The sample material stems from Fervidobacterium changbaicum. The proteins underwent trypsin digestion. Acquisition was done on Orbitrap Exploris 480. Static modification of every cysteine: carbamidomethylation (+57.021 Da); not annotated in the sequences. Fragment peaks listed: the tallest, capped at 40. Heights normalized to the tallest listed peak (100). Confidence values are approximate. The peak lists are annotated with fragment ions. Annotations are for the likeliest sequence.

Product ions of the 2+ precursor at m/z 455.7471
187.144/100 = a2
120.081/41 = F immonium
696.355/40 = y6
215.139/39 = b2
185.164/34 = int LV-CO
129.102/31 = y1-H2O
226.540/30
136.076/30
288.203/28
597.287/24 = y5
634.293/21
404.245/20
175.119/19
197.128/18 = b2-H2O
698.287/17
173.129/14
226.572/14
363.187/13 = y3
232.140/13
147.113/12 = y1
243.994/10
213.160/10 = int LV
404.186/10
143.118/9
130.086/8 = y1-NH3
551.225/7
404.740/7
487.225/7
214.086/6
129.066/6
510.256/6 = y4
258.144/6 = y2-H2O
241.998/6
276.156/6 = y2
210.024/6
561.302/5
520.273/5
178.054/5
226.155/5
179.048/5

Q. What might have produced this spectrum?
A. TLVSFSEK - 99%

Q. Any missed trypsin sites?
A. Missed sites: 0.